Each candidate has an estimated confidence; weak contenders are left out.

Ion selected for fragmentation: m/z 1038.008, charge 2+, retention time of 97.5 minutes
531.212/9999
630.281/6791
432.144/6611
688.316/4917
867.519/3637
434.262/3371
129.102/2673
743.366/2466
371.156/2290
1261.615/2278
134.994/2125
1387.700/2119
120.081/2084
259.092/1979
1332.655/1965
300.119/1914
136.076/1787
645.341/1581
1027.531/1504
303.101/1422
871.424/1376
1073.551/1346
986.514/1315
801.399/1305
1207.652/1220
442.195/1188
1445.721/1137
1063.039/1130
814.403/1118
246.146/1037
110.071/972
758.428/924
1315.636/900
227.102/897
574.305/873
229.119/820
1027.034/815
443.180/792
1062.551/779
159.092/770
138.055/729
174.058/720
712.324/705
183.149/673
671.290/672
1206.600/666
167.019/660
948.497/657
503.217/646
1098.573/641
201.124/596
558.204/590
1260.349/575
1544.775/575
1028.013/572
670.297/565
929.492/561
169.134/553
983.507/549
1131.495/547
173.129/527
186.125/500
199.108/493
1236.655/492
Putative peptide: (+42.01)-MEEVVIAGMSGKLPESENL (prob. 99%)
Theoretical neutral mass: 2073.9962 Da
Explained intensity: 56%
Bonds covered: 14 of 18
Protein's organism: Homo sapiens
Residues whose order the peaks leave open: P14-E17, N18-L19
Ion assignments: b1 at 174.058, internal GK at 186.125, internal PE-CO at 199.108, internal PE at 227.102, y2-NH3 at 229.119, y2 at 246.146, internal EE at 259.092, b2 at 303.101, b3 at 432.144, internal PESE at 443.180, a4 at 503.217, b4 at 531.212, b5 at 630.281, y6-NH3 at 671.290, y6 at 688.316, b6 at 743.366, y7 at 801.399, b7 at 814.403, b8 at 871.424, y8 at 929.492, y9 at 986.514, y10 at 1073.551, y12 at 1261.615, y13 at 1332.655, b13 at 1387.700, y14 at 1445.721

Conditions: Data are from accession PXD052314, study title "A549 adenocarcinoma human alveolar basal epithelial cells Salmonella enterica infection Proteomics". Species in the dataset: Escherichia coli and Homo sapiens. Conditions of this sample: strain: A549; material: cells. Data were acquired on peptides that had not been treated with a protease. Instrument used: Orbitrap Exploris 480. Fragmentation used: HCD.